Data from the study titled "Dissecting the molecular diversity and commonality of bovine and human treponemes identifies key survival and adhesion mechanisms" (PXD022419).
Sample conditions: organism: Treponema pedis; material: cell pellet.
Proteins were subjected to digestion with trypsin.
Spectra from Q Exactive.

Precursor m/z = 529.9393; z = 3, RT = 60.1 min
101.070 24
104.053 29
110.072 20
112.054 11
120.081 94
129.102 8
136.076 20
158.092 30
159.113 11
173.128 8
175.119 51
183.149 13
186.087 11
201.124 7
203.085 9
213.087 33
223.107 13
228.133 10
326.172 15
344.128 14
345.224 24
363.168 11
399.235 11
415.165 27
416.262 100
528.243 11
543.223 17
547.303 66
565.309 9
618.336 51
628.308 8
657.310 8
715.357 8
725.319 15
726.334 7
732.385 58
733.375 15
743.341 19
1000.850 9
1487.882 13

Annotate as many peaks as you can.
{"y(1)+": 175.119, "y(3)+": 345.224, "y(4)+": 416.262, "y(5)+": 547.303, "y(6)+": 618.336, "y(7)+": 732.385, "b(3)+": 326.172, "b(5)+": 528.243, "b(7)+": 743.341, "y(1)-NH3+": 158.092, "y(4)-NH3+": 399.235, "y(7)-NH3+": 715.357, "a(2)+": 183.149, "internal SL-CO": 173.128, "internal NA": 186.087, "internal SL": 201.124, "internal MA": 203.085, "internal PD": 213.087, "internal LN": 228.133, "internal PDM": 344.128, "internal PDMA": 415.165, "internal PDMAQ": 543.223, "immonium Q": 101.070, "immonium M": 104.053}

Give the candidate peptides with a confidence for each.
LPDMAQSLNAMAGLR 99%

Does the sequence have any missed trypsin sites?
No missed sites.